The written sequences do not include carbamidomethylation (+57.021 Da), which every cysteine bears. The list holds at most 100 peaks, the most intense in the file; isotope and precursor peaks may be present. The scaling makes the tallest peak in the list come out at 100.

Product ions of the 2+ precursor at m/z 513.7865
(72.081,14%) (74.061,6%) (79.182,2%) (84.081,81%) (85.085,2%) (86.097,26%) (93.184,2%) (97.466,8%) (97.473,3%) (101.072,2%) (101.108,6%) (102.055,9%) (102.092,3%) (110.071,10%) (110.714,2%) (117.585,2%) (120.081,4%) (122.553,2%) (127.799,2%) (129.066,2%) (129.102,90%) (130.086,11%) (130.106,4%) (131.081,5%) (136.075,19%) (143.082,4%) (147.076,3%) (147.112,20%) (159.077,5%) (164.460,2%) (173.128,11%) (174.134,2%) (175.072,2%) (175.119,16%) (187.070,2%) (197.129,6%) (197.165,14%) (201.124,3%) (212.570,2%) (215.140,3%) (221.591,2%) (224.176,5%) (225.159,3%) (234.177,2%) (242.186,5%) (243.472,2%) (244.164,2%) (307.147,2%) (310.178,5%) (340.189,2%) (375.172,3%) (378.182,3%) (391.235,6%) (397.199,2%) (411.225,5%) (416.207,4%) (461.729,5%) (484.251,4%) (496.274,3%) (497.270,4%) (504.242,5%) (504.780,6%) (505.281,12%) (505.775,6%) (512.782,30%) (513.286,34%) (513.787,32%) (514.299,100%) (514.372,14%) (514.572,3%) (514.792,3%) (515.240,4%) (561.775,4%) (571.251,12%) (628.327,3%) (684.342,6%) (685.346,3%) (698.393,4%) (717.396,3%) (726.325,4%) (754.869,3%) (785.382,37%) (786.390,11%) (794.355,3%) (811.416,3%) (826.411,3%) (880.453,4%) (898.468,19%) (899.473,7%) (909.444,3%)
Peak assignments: 147.112 -> y1, 310.178 -> y2, 411.225 -> y3, 571.251 -> y4, 684.342 -> y5, 785.382 -> y6, 898.468 -> y7, 242.186 -> b2, 717.396 -> b6, 880.453 -> b7, 129.102 -> y1-H2O, 130.086 -> y1-NH3, 224.176 -> b2-H2O, 225.159 -> b2-NH3, 101.108 -> a1, 504.780 -> parent-H2O^2, 505.281 -> parent-NH3^2, 513.787 -> parent^2, 375.172 -> internal TIC, 74.061 -> T immonium, 84.081 -> K-NH3 immonium, 86.097 -> L/I immonium, 136.075 -> Y immonium, 85.085 -> K-NH3 immonium+i, 130.106 -> y1-H2O+i, 505.775 -> parent-NH3^2+i, 685.346 -> y5+i, 786.390 -> y6+i, 899.473 -> y7+i
Suggested sequence: KLTICTYK, 0.99
Modifications: only the fixed ones
Precursor mass error: +0.5 ppm
Cleavages seen: 7 of 7
Species: Homo sapiens
Stretches of unproven order: none

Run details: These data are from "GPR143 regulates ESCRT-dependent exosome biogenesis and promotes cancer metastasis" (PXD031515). The material is from Homo sapiens. The data come from Q Exactive.